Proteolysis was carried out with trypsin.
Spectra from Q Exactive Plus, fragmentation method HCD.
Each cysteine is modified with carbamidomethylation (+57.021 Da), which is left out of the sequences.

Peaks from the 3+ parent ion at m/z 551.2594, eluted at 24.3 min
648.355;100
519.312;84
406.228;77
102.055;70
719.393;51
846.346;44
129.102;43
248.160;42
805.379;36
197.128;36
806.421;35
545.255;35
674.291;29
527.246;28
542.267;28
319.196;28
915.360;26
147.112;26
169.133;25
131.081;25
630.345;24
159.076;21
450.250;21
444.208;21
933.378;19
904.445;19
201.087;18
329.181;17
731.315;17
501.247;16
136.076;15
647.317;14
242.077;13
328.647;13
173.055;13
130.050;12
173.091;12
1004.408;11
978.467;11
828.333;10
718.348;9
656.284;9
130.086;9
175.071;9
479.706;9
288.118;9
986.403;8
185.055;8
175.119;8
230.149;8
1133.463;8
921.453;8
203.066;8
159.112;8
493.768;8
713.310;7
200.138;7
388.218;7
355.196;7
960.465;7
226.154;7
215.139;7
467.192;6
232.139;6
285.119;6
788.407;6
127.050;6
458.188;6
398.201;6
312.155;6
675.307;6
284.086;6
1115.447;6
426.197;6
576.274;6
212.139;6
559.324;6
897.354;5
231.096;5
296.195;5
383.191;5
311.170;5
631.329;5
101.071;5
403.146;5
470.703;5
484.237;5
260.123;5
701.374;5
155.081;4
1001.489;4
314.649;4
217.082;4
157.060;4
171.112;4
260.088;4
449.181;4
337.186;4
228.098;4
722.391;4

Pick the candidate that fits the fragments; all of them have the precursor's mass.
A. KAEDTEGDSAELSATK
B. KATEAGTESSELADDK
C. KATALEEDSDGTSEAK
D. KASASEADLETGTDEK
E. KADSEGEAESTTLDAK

Answer: A (KAEDTEGDSAELSATK). In terms of matched b and y ions, the counts are 21 for A, 2 for B, 2 for C, 2 for D and 4 for E.

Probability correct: 99%
Peak assignments:
- y1 +K, 147.112
- y2 +T, 248.160
- y3 +A, 319.196
- y4 +S, 406.228
- y5 +L, 519.312
- y6 +E, 648.355
- y7 +A, 719.393
- y8 +S, 806.421
- y9 +D, 921.453
- y10 +G, 978.467
- b2 +KA, 200.138
- b3 +E, 329.181
- b4 +D, 444.208
- b5 +T, 545.255
- b6 +E, 674.291
- b7 +G, 731.315
- b8 +D, 846.346
- b9 +S, 933.378
- b9²⁺, 467.192
- b10 +A, 1004.408
- b11 +E, 1133.463
- y1-H2O, 129.102
- y1-NH3, 130.086
- y2-H2O, 230.149
- y4-H2O, 388.218
- y6-H2O, 630.345
- y6-NH3, 631.329
- y7-H2O, 701.374
- y8-H2O, 788.407
- y10-H2O, 960.465
- b3-H2O, 311.170
- b3-NH3, 312.155
- b4-H2O, 426.197
- b5-H2O, 527.246
- b6-H2O, 656.284
- b6-H2O²⁺, 328.647
- b7-H2O, 713.310
- b8-H2O, 828.333
- b9-H2O, 915.360
- b9-H2O²⁺, 458.188
- b10-H2O, 986.403
- b11-H2O, 1115.447
- SA-CO internal, 131.081
- AT-H2O internal, 155.081
- SA internal, 159.076
- GD internal, 173.055
- AT internal, 173.091
- DS-CO internal, 175.071
- DS-H2O internal, 185.055
- AE internal, 201.087
- DS internal, 203.066
- DT internal, 217.082
- TE internal, 231.096
- GDS-H2O internal, 242.077
- GDS internal, 260.088
- SAT internal, 260.123
- TEG internal, 288.118
- DTEG internal, 403.146
- imm E, 102.055